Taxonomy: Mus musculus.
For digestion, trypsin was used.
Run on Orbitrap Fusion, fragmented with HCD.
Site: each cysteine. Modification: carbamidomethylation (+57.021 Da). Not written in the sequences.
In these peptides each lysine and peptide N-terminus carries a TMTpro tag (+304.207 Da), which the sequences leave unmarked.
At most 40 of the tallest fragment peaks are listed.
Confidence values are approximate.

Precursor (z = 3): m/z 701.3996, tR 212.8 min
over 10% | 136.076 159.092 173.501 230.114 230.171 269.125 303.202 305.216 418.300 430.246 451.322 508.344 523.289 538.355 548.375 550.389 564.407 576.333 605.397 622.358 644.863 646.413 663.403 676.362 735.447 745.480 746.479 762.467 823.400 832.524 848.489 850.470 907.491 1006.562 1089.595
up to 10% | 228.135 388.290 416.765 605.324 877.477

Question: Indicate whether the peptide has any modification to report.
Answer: No modification to report.

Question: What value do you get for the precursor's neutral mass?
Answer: First m/z − 1.00728, then × 3: 2101.177 Da.

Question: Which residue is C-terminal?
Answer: Lysine, symbol K.

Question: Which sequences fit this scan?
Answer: SMVIDGVTYPGNIK (99%)

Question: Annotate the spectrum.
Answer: 451.322 (y1) | 564.407 (y2) | 832.524 (y5) | 416.765 (y5++) | 523.289 (b2) | 622.358 (b3) | 735.447 (b4) | 850.470 (b5) | 907.491 (b6) | 1006.562 (b7) | 1089.595 (b8-H2O) | 228.135 (internal NI) | 269.125 (internal PGN) | 136.076 (Y immonium) | 305.216 (tag ion)

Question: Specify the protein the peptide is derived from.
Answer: Inter-alpha-trypsin inhibitor heavy chain H4 (ITIH4, Q3T052, Bos taurus), residues 84 to 97.

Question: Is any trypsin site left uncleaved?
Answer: Zero missed sites.